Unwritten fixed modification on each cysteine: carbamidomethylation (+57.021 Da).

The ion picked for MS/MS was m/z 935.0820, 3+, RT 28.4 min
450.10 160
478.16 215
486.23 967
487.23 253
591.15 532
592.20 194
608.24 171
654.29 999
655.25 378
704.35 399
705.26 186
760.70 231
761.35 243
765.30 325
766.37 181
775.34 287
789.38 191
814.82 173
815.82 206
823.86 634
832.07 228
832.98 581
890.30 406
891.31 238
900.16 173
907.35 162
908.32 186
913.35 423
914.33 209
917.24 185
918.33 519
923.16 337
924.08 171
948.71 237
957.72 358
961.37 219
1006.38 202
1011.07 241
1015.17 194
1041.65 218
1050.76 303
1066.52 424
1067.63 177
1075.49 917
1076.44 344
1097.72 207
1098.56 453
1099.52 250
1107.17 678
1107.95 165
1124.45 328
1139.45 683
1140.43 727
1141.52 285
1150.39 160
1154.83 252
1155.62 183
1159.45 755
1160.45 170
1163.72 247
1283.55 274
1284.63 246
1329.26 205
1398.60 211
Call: N[Ammonia-loss]GADHLLADAYSGHDGSPEMQPAPQNK
How sure: likely, 65%
Measured neutral mass: 2802.224 Da
Peak labels:
450.10	a5
478.16	b5
486.23	y4
487.23	y4 M+1
591.15	b6
592.20	b6 M+1
654.29	y6
655.25	y6 M+1
704.35	b7
705.26	b7 M+1
760.70	b15++
775.34	b8
789.38	b16++
823.86	b17-H2O++
832.98	b17++
890.30	b9
891.31	b9 M+1
913.35	y8
914.33	y8 M+1
957.72	y18++
961.37	b10
1015.17	y19++
1050.76	y20++
1066.52	b21-H2O++
1075.49	b21++
1107.17	y21++
1124.45	b11
1139.45	y10
1150.39	b23-H2O++
1159.45	b23++
1163.72	y22++
1283.55	y12
1284.63	y12 M+1
1329.26	b26++
1398.60	y13

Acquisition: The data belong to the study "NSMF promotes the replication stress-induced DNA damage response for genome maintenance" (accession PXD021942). Sample source (organism): Homo sapiens. The sample: strain: HEK293T; material: cell lysate; extract: FLAG-M2 immunoprecipitation, in-gel digest. Proteins were proteolysed with trypsin. The instrument was Orbitrap Fusion Lumos, and the fragmentation method was CID. Expect fragment mass errors of up to 0.5 m/z.